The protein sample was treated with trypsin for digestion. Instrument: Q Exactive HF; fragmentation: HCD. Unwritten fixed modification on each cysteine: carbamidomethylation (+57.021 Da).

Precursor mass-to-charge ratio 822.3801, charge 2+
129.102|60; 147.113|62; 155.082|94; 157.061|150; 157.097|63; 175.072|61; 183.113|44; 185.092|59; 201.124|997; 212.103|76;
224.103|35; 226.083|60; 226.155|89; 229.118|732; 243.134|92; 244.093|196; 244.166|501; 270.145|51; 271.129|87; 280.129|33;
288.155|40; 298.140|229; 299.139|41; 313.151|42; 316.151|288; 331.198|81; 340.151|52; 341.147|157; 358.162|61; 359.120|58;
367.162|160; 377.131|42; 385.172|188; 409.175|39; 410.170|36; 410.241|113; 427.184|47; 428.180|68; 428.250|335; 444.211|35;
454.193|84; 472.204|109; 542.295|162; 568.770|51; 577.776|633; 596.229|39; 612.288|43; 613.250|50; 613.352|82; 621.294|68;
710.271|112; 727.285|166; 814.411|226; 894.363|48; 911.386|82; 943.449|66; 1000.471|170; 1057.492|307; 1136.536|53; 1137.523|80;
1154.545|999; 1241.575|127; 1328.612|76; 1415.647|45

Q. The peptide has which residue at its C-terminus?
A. It is lysine (K).

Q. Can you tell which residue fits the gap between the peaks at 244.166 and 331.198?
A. The peaks are 87.032 apart, matching serine (S) with residue mass 87.032.

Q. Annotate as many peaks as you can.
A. 147.113 [y1 +K]; 244.166 [y2 +P]; 331.198 [y3 +S]; 428.250 [y4 +P]; 542.295 [y5 +N]; 814.411 [y8 +SNA]; 943.449 [y9 +E]; 1000.471 [y10 +G]; 1057.492 [y11 +G]; 1154.545 [y12 +P]; 577.776 [y12(2+)]; 1241.575 [y13 +S]; 621.294 [y13(2+)]; 1328.612 [y14 +S]; 1415.647 [y15 +S]; 229.118 [b2 +DL]; 316.151 [b3 +S]; 129.102 [y1-H2O]; 226.155 [y2-H2O]; 410.241 [y4-H2O]; 1136.536 [y12-H2O]; 1137.523 [y12-NH3]; 568.770 [y12-H2O(2+)]; 612.288 [y13-H2O(2+)]; 298.140 [b3-H2O]; 385.172 [b4-H2O]; 472.204 [b5-H2O]; 201.124 [a2]; 288.155 [a3]; 155.082 [internal PG]; 157.061 [internal SS-H2O]; 157.097 [internal SP-CO]; 175.072 [internal SS]; 185.092 [internal SP]; 212.103 [internal NP]; 226.083 [internal GGE-H2O]; 244.093 [internal GGE]; 341.147 [internal PGGE]; 428.180 [internal PGGES]

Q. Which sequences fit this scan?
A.
#1 DLSSSPGGESNANPSPK [almost certain]

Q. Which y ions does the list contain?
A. y1, y2, y3, y4, y5, y8, y9, y10, y11, y12, y13, y14 and y15.

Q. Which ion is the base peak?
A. You are looking at y12 at m/z 1154.545, which corresponds to the last 12 residues (PGGESNANPSPK), charge 1+.